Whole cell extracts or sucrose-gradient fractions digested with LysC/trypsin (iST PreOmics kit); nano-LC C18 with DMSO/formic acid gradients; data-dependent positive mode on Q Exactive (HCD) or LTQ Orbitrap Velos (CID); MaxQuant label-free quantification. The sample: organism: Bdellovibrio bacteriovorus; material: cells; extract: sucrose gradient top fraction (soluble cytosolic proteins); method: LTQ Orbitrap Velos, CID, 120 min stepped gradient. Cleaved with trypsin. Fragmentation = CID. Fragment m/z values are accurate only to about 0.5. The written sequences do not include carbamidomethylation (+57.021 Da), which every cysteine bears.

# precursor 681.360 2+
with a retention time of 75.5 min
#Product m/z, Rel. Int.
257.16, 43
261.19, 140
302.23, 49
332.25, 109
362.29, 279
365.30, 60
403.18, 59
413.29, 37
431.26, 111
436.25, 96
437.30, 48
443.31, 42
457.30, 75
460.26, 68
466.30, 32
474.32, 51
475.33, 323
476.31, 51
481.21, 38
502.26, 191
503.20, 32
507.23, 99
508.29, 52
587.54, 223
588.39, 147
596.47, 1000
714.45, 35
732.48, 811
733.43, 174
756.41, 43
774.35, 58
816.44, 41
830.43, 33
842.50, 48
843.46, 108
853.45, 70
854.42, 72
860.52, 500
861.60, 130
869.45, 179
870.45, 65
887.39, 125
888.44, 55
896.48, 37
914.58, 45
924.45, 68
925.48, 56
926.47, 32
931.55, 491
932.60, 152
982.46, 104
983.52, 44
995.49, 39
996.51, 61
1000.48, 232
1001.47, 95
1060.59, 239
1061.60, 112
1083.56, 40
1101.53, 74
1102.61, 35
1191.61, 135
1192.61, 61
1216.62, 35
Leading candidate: AVMEAQGSILTNK, 99%
Modifications: none | Molecular formula: C57H100N16O20S | Monoisotopic mass: 1360.7021 Da | Matched intensity: 83% | Backbone bonds with an ion: 9 of 12 | Source protein: Serine hydroxymethyltransferase (glyA, Q6MLK1) | Protein positions: 42-54 | Taxon: Bdellovibrio bacteriovorus | Order taken from the database: A1-V2, G7-S8, N12-K13
Identified fragments: y2 = 261.19, y3 = 362.29, y4 = 475.33, y5 = 588.39, y7 = 732.48, y8 = 860.52, y9 = 931.55, y9^2 = 466.30, y10 = 1060.59, y11 = 1191.61, y11^2 = 596.47, b3 = 302.23, b4 = 431.26, b5 = 502.26, b8 = 774.35, b9 = 887.39, b10 = 1000.48, b11 = 1101.53, y7-H2O = 714.45, y8-H2O = 842.50, y8-NH3 = 843.46, y9-NH3 = 914.58, y11-H2O^2 = 587.54, b4-H2O = 413.29, b8-H2O = 756.41, b9-H2O = 869.45, b10-H2O = 982.46, b11-H2O = 1083.56, a4 = 403.18, a5 = 474.32, y4 13C = 476.31, b5 13C = 503.20, y7 13C = 733.43, y8 13C = 861.60, b9 13C = 888.44, y9 13C = 932.60, b10 13C = 1001.47, y10 13C = 1061.60, b11 13C = 1102.61, y11 13C = 1192.61